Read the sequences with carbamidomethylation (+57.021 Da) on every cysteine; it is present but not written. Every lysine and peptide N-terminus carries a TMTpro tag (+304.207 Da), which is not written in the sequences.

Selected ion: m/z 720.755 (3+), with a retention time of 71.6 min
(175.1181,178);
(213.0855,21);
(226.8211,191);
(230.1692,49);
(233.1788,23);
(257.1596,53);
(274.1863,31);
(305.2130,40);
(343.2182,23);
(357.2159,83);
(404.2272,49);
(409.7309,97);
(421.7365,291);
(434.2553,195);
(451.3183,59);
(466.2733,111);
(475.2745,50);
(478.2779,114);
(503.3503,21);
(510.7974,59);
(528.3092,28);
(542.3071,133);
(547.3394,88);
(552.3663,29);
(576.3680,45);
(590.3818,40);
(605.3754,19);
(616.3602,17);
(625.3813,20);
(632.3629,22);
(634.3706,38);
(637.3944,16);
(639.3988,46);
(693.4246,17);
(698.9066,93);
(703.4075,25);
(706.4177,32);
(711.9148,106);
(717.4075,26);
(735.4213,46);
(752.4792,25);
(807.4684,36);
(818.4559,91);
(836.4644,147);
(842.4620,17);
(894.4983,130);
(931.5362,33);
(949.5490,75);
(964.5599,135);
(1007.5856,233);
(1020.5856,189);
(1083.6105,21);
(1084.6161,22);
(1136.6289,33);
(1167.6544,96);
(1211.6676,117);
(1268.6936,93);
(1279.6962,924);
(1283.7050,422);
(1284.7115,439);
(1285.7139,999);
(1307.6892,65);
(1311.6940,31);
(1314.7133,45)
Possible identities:
#1 GITHEIQIPDISTK, 99%
Elemental formula: C84[13C]14H164N20[15N]4O29 | Monoisotopic mass: 2159.2447 Da | Explained intensity: 18% | Backbone bonds with an ion: 11 of 13 | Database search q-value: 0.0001 | Precursor neutral mass: 2159.243 Da | Residues the ladder does not order: G1-T3
Marked peaks: b5 2+ at 421.74, y5 2+ at 434.26, y6 at 964.56, b7 2+ at 542.31, b6 2+ at 478.28, b4 2+ at 357.22, y1 at 451.32, y3 at 639.40, b3 at 576.37, cleaved tag at 305.21, y2 at 552.37, y4 at 752.48, b7 13C at 1084.62, b7 at 1083.61, b5 at 842.46
Apparently also in the isolation window: EISTTIAFVR, 2+, precursor 720.92. Ions: y1 at 175.12, y2 at 274.19, b2 at 547.34, y5 at 605.38, b3 at 634.37, y6 at 706.42, b4 at 735.42, y7 at 807.47, b5 at 836.46, y8 at 894.50, b6 at 949.55, y9 at 1007.59, b7 at 1020.59, b8 at 1167.65

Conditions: The protease used was trypsin. Instrument | Orbitrap Fusion Lumos.